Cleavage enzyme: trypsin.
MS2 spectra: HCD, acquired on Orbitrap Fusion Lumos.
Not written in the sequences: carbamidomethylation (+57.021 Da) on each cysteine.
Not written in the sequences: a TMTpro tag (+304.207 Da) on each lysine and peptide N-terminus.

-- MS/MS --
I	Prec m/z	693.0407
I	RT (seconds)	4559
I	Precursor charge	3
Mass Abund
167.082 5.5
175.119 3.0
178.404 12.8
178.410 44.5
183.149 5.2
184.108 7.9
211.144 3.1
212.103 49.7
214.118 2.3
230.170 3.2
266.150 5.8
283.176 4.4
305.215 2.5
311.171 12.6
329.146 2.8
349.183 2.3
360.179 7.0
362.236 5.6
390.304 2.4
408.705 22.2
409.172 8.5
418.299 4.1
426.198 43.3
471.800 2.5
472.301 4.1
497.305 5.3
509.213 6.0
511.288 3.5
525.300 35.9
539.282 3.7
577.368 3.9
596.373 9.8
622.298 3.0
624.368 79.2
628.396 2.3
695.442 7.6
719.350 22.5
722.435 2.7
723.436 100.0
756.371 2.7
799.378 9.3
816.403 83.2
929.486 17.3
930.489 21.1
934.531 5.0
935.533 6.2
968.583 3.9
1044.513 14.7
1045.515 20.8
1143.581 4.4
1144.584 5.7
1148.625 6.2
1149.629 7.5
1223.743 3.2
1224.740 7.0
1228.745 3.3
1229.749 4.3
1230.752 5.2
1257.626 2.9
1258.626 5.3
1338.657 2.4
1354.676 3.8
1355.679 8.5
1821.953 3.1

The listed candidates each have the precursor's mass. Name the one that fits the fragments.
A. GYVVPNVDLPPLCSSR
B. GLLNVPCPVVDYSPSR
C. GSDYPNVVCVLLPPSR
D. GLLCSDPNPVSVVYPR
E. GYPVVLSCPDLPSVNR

Answer: A

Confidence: 0.99
Explained peaks:
- 175.119: y1
- 183.149: LP-CO internal
- 184.108: PN-CO internal
- 211.144: LP internal
- 212.103: PN internal
- 214.118: NV internal
- 305.215: tag ion
- 311.171: VPN internal
- 329.146: NVD internal
- 349.183: y3
- 360.179: y6²⁺
- 362.236: b1
- 408.705: y7²⁺
- 426.198: PNVD internal
- 497.305: a2
- 509.213: y4
- 525.300: b2
- 539.282: PNVDL internal
- 596.373: a3
- 622.298: y5
- 624.368: b3
- 695.442: a4
- 719.350: y6
- 723.436: b4
- 799.378: y7-NH3
- 816.403: y7
- 929.486: y8
- 934.531: b6
- 1044.513: y9
- 1143.581: y10
- 1144.584: y10 M+1
- 1148.625: b8
- 1149.629: b8 M+1
- 1257.626: y11
- 1354.676: y12